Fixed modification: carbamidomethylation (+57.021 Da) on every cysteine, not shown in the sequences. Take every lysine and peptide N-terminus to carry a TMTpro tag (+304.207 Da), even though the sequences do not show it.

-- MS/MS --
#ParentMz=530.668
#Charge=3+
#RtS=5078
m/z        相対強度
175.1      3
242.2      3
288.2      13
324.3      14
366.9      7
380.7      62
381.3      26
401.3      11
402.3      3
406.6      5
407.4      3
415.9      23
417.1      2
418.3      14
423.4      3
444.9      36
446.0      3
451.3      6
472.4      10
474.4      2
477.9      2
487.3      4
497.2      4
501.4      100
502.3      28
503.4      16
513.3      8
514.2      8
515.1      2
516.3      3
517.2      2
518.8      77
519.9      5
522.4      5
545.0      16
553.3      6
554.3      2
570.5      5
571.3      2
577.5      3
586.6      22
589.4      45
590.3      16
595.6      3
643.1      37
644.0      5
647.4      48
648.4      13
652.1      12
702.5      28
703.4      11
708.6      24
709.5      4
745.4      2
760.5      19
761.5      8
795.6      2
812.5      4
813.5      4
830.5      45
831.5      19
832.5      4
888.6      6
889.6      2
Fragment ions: y1 +R at 175.1; y2 +L at 288.2; y3 +L at 401.3; y4 +T at 502.3; y5 +S at 589.4; y6 +L at 702.5; y7 +Q at 830.5; y7²⁺ at 415.9; y8²⁺ +I at 472.4; b3 +TQL at 647.4; b3²⁺ at 324.3; b4 +I at 760.5; b4²⁺ at 380.7; b5 +Q at 888.6; b5²⁺ at 444.9; b6²⁺ +L at 501.4; b7²⁺ +S at 545.0; b9²⁺ +TL at 652.1; b10²⁺ +L at 708.6; y7-H2O at 812.5; b8-H2O²⁺ at 586.6; b9-H2O²⁺ at 643.1; y3 M+1 at 402.3; y5 M+1 at 590.3; b3 M+1 at 648.4; y6 M+1 at 703.4; b4 M+1 at 761.5; y7 M+1 at 831.5; b5 M+1 at 889.6
Best match: TQLIQLSTLLR (prob. 99%)
Modifications: only the fixed ones
Chemical formula: C65[13C]7H129N17[15N]2O20
Monoisotopic mass: 1588.9837 Da
Protein match: TBC1 domain family member 15 (TBC1D15, Q8TC07)
Protein positions: 497-507
Organism: Homo sapiens
Neutral mass: 1588.982 Da
Residues the ladder does not order: T1-L3

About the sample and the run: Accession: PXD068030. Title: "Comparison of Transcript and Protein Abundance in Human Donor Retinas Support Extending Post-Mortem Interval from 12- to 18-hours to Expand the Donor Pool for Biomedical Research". Material from Homo sapiens was analysed. Experimental condition: material: retina (macular punch inferior to fovea); mixed in multiplex: post-mortem interval 12 h and 18 h, 7 donors; fraction: high pH fraction 33% acetonitrile. The peptides result from digestion with trypsin. Fragmentation by CID; spectra measured on Orbitrap Eclipse. Fragment masses are of low resolution, good to about 0.5 m/z.